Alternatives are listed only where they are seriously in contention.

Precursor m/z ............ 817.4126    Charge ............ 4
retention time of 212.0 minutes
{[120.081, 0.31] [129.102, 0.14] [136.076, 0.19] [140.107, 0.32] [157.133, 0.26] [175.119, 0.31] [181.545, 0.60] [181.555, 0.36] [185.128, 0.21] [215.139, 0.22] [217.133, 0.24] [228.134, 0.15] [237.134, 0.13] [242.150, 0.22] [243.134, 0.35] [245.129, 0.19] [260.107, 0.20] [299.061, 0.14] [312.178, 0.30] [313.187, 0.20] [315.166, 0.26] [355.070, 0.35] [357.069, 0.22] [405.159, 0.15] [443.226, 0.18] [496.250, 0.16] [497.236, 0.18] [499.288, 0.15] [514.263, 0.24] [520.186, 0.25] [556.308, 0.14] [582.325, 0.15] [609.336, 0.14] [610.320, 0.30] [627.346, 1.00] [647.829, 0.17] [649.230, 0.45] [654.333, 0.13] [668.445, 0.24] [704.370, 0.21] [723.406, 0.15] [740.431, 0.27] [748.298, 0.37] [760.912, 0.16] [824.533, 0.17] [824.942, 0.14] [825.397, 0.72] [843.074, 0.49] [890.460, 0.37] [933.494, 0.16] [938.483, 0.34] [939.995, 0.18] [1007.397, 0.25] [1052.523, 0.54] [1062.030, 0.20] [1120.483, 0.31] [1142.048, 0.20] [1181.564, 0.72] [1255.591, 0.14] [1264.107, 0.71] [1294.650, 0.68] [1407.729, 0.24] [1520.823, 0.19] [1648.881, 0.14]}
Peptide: ALQSNIIPFC(cam)DEVMQLLLENLGNENVHR - 0.99
Modifications: carbamidomethylation on C10
Precursor error: -0.3 ppm
Explained intensity: 78%
Cleavages seen: 20 of 27
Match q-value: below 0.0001
Protein match: Importin subunit beta-1 (KPNB1, Q14974)
Residues: 680-707
Measured neutral mass: 3265.621 Da
Order not fixed by the main ion series: A1-L2, S4-N5, P8-F9, D11-E12, G22-N23, E24-V26
Peaks accounted for:
y1 +R 175.119
y2 +H 312.178
y5 +ENV 654.333
y7 +GN 825.397
y8 +L 938.483
y9 +N 1052.523
y10 +E 1181.564
y11 +L 1294.650
y11 2+ 647.829
y12 +L 1407.729
y12 2+ 704.370
y13 +L 1520.823
y13 2+ 760.912
y14 +Q 1648.881
y14 2+ 824.942
y15 2+ +M 890.460
y16 2+ +V 939.995
y18 2+ +DE 1062.030
y19 2+ +C(cam) 1142.048
y21 2+ +PF 1264.107
y21 3+ 843.074
b2 +AL 185.128
b3 +Q 313.187
b5 +SN 514.263
b6 +I 627.346
b7 +I 740.431
y21-NH3 2+ 1255.591
b5-H2O 496.250
b5-NH3 497.236
b6-H2O 609.336
b6-NH3 610.320
b7-NH3 723.406
a2 157.133
internal LE-CO 215.139
internal PF-CO 217.133
internal NI 228.134
internal VH 237.134
internal LQ 242.150
internal LE 243.134
internal PF 245.129
internal MQ 260.107
internal SNI 315.166
internal PFC(cam) 405.159
internal LQSN 443.226
internal PFC(cam)D 520.186
internal PFC(cam)DE 649.230
internal PFC(cam)DEV 748.298
imm. F 120.081

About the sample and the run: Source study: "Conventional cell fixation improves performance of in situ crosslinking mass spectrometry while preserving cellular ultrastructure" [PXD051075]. Organisms in this study: Escherichia coli and Homo sapiens. Sample conditions: strain: A549; material: cells; treatment: no fixation; dose: 1 mM labeling reagent; time: 30 min labeling; medium: Ham's F-12K with 10% FBS. Protease for the digest: trypsin. MS2 spectra: HCD, acquired on Orbitrap Eclipse.